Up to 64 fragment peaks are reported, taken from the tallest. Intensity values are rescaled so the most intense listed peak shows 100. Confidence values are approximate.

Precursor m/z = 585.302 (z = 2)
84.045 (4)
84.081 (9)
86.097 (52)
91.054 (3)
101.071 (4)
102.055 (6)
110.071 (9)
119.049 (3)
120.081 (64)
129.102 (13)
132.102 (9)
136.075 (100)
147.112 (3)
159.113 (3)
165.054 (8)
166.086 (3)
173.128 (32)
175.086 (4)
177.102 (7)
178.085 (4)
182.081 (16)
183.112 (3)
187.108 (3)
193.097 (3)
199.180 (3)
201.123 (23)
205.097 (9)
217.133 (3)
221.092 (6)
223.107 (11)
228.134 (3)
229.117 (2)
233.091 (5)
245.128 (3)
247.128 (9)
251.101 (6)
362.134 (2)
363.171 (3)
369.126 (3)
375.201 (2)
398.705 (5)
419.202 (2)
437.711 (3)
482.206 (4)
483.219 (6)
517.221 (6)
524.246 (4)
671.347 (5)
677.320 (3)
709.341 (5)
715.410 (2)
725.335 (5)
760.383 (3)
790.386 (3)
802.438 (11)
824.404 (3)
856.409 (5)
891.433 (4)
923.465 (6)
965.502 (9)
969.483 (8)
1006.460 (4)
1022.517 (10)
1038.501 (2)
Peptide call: FGYSNRVVDL
Confidence: 0.99
Modified residues: none
Monoisotopic mass: 1168.5877 Da
Bonds covered: 8 of 9
From protein: Glyceraldehyde-3-phosphate dehydrogenase (GAPDH, P04406)
Stretches of unproven order: N5-R6
Ions assigned: y(1)+ +L 132.10, y(2)+ +D 247.13, y(6)+ 715.41, y(7)+ +S 802.44, y(8)+ +Y 965.50, y(9)+ +G 1022.52, b(2)+ +FG 205.10, b(6)+ 725.34, b(6)++ 363.17, b(7)+ +V 824.40, b(8)+ +V 923.47, b(9)+ +D 1038.50, y(2)-H2O+ 229.12, a(2)+ 177.10, GY-CO internal 193.10, GY internal 221.09, YS-CO internal 223.11, YS-H2O internal 233.09, YS internal 251.10, imm. L/I 86.10, imm. F 120.08, imm. Y 136.08

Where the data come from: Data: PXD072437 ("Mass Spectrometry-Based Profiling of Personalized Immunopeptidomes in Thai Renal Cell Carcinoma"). The biological source of the sample is Homo sapiens. The sample: material: kidney tumour tissue; clinical group: renal cell carcinoma; extract: HLA class I immunopeptides (W6/32 immunoprecipitation); fraction: 4. Digestion protocol: none (no protease). The mass spectrometer was Q Exactive HF.